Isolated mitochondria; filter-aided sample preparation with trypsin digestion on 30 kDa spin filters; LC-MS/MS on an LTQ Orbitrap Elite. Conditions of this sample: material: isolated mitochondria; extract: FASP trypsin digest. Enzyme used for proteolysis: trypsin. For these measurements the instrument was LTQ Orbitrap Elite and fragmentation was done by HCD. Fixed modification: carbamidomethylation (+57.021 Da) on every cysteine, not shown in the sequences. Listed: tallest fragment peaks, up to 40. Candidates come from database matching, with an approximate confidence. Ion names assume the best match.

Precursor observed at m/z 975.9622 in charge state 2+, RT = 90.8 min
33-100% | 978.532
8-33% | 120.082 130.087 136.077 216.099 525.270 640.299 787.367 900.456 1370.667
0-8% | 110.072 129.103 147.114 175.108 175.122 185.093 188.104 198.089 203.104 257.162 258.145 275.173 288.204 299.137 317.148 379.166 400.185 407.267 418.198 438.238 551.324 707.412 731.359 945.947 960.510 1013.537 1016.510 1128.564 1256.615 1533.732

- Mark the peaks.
  120.08	immonium F
129.10	y(1)-H2O
130.09	y(1)-NH3
136.08	immonium Y
147.11	y(1)
175.11	a(2)
185.09	b(2)-H2O
188.10	int(TN-CO)
198.09	int(TN-H2O)
203.10	b(2)
216.10	int(TN)
257.16	y(2)-H2O
258.15	y(2)-NH3
275.17	y(2)
299.14	b(3)-H2O
317.15	b(3)
379.17	int(NTY)
400.19	b(4)-H2O
418.20	b(4)
438.24	y(3)
525.27	y(4)
640.30	y(5)
787.37	y(6)
900.46	y(7)
1013.54	y(8)
1128.56	y(9)
1256.62	y(10)
1370.67	y(11)
1533.73	y(12)

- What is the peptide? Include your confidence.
  TTNTYNQDLIFDSYQK 99%

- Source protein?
  leucine--tRNA ligase (NAM2, A0A1D8PQ56), residues 737 to 752.

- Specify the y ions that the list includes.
  y1, y2, y3, y4, y5, y6, y7, y8, y9, y10, y11 and y12.

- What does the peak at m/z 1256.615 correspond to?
  Peak m/z 1256.615 -> y(10): the last 10 residues (QDLIFDSYQK), charge 1+.

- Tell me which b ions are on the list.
  b2, b3 and b4.